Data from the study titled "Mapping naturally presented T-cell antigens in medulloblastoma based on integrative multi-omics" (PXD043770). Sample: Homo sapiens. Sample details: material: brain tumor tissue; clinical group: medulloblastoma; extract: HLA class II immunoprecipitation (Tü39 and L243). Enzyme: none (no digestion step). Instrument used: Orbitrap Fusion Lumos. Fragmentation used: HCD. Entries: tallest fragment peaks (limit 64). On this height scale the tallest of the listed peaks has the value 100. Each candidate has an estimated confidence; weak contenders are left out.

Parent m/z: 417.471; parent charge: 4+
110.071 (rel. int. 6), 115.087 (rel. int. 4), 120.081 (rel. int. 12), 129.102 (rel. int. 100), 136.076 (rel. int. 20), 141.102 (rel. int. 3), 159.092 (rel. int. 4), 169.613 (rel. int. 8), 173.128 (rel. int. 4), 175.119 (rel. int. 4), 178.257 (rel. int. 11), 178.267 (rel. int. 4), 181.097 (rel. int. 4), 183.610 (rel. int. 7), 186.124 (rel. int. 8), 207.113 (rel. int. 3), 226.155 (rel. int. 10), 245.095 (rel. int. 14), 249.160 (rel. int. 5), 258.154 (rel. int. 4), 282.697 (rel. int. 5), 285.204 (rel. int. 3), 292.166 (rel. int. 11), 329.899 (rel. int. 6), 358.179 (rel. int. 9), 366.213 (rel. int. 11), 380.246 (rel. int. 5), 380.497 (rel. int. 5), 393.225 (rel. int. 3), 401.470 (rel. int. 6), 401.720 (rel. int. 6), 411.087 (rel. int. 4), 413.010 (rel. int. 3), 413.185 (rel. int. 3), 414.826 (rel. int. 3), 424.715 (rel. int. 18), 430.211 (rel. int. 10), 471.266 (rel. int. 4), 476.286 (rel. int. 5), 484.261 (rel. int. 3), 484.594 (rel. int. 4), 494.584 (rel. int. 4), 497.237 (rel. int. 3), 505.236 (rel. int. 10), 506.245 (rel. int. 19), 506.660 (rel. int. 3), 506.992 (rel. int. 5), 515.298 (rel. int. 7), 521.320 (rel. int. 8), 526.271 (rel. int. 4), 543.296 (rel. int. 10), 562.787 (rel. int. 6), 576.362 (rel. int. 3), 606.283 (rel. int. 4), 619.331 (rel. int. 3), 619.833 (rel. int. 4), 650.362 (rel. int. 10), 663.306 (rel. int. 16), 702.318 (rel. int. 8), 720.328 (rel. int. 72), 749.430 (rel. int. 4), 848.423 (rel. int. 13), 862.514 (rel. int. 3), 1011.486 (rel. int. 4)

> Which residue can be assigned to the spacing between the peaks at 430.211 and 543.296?
The observed gap, 113.085, agrees with the residue mass of leucine or isoleucine (L/I), 113.084.

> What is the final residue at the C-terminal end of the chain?
Glycine, G.

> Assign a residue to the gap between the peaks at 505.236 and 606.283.
That is a gap of 101.047, so it matches threonine (T) (residue mass 101.048).

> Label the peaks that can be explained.
* 136.076 = imm Y
* 186.124 = b2+
* 226.155 = KP internal
* 245.095 = PM(+15.99) internal
* 292.166 = YK internal
* 358.179 = PM(+15.99)I internal
* 366.213 = b4-CH4SO+
* 401.470 = precursor-CH4SO++++
* 401.720 = precursor-CH4SO++++ M+1
* 413.185 = b4-NH3+
* 424.715 = y9++
* 430.211 = b4+
* 471.266 = PM(+15.99)II internal
* 494.584 = y14+++
* 497.237 = y10-H2O++
* 505.236 = y5+
* 506.245 = y10++
* 515.298 = a5+
* 526.271 = b5-NH3+
* 543.296 = b5+
* 562.787 = y11++
* 606.283 = y6+
* 619.331 = y12++
* 619.833 = y12++ M+1
* 663.306 = y7+
* 702.318 = y8-H2O+
* 720.328 = y8+
* 848.423 = y9+
* 1011.486 = y10+

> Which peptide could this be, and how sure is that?
GKPM(+15.99)IIYKGGTSREGG
ID confidence: confident
Not ruled out: none close